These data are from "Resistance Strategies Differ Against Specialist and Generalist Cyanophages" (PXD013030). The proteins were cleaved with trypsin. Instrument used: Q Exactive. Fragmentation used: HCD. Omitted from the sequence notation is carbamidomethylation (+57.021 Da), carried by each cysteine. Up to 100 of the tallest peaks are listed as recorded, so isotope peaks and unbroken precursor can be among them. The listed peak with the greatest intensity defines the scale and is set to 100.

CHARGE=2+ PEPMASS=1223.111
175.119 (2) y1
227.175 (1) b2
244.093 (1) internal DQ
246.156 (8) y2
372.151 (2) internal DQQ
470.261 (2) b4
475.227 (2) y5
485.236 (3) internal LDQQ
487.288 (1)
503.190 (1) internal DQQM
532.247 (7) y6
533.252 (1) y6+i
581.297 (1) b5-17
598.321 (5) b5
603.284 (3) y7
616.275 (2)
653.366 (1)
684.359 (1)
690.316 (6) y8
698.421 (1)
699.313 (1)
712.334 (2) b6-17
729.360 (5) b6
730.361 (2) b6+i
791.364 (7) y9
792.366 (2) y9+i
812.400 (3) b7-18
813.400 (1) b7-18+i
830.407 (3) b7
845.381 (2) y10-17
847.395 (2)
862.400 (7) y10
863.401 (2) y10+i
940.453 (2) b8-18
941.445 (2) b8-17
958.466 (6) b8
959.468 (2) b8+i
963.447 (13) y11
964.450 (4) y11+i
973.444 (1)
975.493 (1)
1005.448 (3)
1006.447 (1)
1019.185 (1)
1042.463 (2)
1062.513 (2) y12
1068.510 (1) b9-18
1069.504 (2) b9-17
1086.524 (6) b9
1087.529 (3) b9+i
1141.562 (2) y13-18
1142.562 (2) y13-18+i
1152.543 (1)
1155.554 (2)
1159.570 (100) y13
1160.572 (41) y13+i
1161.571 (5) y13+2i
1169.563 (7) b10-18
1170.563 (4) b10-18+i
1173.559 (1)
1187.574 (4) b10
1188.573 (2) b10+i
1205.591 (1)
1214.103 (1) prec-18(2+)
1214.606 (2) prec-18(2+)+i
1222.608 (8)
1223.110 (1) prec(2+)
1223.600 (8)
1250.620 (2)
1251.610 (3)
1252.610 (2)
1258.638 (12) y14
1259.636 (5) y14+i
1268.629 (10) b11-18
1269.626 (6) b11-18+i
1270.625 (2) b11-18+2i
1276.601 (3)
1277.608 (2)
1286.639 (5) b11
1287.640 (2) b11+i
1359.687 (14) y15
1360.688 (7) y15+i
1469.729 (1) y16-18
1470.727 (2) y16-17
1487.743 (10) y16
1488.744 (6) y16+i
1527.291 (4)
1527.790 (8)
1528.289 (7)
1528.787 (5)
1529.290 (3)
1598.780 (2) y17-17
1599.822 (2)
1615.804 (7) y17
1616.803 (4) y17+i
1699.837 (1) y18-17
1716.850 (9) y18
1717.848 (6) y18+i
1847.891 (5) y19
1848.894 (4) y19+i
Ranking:
1. ILDQQMTQQTVPVTATSAGGGDAR (prob. 0.99)
Modified residues: none
Elemental formula: C100H169N31O38S
Monoisotopic mass: 2444.1966 Da
Matched intensity: 83%
Bonds covered: 19 of 23
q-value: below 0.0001